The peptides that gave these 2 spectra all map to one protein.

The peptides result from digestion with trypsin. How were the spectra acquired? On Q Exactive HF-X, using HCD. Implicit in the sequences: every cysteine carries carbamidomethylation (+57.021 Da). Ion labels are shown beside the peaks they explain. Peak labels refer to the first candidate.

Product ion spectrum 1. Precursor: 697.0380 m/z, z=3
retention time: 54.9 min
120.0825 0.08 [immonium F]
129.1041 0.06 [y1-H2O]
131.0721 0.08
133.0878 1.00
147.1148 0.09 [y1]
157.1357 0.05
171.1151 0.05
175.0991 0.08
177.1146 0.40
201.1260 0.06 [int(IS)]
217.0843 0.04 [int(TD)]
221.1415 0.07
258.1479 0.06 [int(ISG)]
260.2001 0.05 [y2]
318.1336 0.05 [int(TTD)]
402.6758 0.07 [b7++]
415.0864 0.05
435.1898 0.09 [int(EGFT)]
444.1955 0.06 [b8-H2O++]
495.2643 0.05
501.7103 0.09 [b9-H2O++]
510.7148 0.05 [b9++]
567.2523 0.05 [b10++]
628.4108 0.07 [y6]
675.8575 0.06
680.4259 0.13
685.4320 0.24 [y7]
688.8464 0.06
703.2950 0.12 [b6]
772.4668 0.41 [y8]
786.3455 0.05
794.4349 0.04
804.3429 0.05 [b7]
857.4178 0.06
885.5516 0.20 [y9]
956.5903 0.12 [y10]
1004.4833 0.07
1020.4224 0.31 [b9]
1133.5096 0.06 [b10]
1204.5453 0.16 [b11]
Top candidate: HTMEGFTTDLAISGGPTLLK (near certain)

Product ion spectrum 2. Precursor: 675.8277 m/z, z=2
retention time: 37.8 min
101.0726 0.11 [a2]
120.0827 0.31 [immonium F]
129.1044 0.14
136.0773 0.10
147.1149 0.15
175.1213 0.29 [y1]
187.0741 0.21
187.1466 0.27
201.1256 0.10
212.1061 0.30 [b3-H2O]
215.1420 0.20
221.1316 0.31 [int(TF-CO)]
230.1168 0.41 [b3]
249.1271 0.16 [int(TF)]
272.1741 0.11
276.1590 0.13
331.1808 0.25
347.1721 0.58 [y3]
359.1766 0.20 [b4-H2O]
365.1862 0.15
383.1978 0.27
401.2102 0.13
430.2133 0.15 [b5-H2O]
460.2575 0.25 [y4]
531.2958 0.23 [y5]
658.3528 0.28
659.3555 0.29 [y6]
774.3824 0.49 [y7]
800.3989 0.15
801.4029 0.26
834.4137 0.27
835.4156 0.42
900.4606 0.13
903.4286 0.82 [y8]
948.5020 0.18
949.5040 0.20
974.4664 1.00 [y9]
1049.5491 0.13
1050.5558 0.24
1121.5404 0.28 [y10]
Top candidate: GATFAEDQAIGDR (near certain)

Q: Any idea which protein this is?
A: isochorismate synthase (RAK27_10685, A0AAW9JWX6, Carnobacterium maltaromaticum).

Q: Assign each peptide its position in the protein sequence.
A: GATFAEDQAIGDR (287-299), HTMEGFTTDLAISGGPTLLK (319-338).

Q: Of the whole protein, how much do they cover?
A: 7% of the sequence (33 out of 462 residues).